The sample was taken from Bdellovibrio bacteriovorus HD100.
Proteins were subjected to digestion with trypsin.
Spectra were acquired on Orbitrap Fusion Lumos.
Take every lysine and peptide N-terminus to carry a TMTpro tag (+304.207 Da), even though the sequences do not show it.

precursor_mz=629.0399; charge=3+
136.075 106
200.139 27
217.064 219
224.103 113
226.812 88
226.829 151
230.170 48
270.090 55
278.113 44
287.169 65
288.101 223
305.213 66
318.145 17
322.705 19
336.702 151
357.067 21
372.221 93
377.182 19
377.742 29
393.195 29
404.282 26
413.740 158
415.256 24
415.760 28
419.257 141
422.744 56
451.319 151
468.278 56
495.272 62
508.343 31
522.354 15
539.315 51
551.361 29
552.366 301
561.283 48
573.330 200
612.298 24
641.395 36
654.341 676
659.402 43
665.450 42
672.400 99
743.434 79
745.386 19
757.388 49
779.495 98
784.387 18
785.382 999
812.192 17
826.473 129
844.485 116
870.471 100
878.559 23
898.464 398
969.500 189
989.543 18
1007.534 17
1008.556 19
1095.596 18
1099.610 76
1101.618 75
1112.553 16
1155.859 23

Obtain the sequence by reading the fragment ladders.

Precursor: m/z 629.0399; charge: 3+; neutral mass: 1884.098 Da.

y ladder, read from the C-terminal end, beginning with water plus a proton (19.018):
y1 451.319: +432.301 = K(+304.21)
y2 552.366: +101.047 = T
y3 665.450: +113.084 = L/I
y4 779.495: +114.045 = N
y5 878.559: +99.064 = V
What is left from the last y ion to MH+: 1006.55 = a stretch that the mass alone does not identify

For the b series, read from the N-terminus and start from a proton (1.007):
b1 419.257: +418.250 = N with the terminal +304.21
b3 573.330: +154.073 = a gap that fits G + P (order open)
b4 672.400: +99.070 = V
b5 743.434: +71.034 = A
b6 844.485: +101.051 = T
b7 1007.534: +163.049 = Y

Combined: N[154.073 Da]VATYVNLTK. These steps give only the mass of each gap. Mass does not tell L from I, so L stands for either.

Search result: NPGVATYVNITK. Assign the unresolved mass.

154.073 Da is PG, whose residues add up to 154.074.
The whole peptide comes to 1884.097 Da, against 1884.098 measured.

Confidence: 0.99
Fragment annotation: [(136.075, "imm. Y"), (305.213, "cleaved tag"), (377.182, "internal YVN"), (419.257, "b1"), (451.319, "y1"), (552.366, "y2"), (573.330, "b3"), (665.450, "y3"), (672.400, "b4"), (743.434, "b5"), (779.495, "y4"), (826.473, "b6-H2O"), (844.485, "b6"), (878.559, "y5"), (989.543, "b7-H2O"), (1007.534, "b7")]